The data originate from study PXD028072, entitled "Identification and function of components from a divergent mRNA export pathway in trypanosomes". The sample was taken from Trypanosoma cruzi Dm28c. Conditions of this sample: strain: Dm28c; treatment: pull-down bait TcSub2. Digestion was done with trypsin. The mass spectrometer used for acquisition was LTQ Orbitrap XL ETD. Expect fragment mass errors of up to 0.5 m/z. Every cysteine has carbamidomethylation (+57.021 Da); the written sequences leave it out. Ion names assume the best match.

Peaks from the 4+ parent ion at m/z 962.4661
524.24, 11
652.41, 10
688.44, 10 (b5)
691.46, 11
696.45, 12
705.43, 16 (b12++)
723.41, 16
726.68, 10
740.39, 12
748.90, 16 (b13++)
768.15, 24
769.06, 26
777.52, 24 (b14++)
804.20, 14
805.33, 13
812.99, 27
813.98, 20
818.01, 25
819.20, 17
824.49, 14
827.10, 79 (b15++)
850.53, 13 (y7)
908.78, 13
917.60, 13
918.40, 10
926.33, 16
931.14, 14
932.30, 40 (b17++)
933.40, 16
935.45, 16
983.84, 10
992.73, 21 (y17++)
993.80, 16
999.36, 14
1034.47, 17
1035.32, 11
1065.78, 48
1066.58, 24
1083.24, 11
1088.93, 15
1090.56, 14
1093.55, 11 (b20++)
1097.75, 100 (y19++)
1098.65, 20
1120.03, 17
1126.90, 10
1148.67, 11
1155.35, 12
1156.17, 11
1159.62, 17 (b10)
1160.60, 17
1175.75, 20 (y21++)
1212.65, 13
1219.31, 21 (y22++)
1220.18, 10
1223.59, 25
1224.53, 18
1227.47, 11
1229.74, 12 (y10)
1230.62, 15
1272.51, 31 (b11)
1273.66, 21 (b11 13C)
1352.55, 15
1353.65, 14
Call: SWREEGGENNLHSGVPLPLLNAM[+15.9949]VHELTDDDKTR selected as M+1 - 0.40 / SWREEGGENNLHSGVPLPLLN[+0.9840]AM[+15.9949]VHELTDDDKTR - 0.20 / SWREEGGENN[+0.9840]LHSGVPLPLLNAM[+15.9949]VHELTDDDKTR - 0.15 / SWREEGGEN[+0.9840]NLHSGVPLPLLNAM[+15.9949]VHELTDDDKTR - 0.10 / something else - 0.15
Source protein: Uncharacterized protein (C4B63_22g183, A0A2V2VIN4); Residues: 25-58; Species: Trypanosoma cruzi; Precursor neutral mass: 3845.835 Da (M+1 peak)